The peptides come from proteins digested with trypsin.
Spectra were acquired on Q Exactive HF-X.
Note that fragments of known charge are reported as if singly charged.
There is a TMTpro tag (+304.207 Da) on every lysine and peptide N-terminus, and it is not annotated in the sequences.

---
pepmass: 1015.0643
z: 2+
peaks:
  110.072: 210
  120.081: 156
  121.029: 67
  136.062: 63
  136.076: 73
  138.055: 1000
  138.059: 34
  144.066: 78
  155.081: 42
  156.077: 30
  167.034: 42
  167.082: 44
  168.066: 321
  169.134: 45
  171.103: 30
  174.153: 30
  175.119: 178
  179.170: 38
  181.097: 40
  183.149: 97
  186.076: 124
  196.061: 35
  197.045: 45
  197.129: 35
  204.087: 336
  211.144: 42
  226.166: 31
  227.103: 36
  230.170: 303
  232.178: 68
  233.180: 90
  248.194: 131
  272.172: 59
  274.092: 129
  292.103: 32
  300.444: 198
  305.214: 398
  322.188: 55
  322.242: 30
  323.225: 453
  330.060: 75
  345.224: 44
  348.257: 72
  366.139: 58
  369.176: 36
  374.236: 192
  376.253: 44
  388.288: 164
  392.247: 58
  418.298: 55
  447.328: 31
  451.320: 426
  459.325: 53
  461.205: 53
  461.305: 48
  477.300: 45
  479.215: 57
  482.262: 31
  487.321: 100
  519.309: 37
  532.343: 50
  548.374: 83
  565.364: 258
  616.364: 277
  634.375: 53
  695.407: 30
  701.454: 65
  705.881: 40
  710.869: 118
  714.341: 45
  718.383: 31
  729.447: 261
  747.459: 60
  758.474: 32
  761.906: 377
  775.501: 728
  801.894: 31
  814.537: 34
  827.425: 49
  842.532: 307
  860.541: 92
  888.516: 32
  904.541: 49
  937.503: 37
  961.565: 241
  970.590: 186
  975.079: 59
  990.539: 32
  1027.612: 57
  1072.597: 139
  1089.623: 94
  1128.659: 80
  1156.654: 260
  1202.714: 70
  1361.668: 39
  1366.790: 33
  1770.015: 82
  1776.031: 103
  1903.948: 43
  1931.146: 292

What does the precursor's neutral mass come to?
The neutral mass is 2028.114 Da, from (m/z − 1.00728) × 2.

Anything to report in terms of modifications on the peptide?
Yes, it carries phosphorylation on S1.

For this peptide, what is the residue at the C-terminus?
Lysine [K].

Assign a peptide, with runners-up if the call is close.
S(+79.97)LELIQGEPLNK
Match probability: 99%
Other candidates: none found

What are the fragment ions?
y1 451.320; y2 565.364; y4 775.501; y5 904.541; y6 961.565; y7 1089.623; y8 1202.714; b3 714.341; b4 827.425; y4-NH3 758.474; y7-NH3 1072.597; b2-H3PO4 487.321; b3-H3PO4 616.364; b4-H3PO4 729.447; b5-H3PO4 842.532; b6-H3PO4 970.590; b7-H3PO4 1027.612; b8-H3PO4 1156.654; b10-H3PO4 1366.790; cleaved tag 305.214

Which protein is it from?
Ankyrin repeat and KH domain-containing protein 1 (ANKHD1, Q8IWZ3), residues 803 to 814.

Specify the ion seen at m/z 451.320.
At m/z 451.320: y1, corresponding to the last residue (K), charge 1+.

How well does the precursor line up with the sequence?
Since the calculated m/z is 1015.0650, the error works out to -0.6 ppm.

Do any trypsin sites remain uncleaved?
Missed cleavages: none.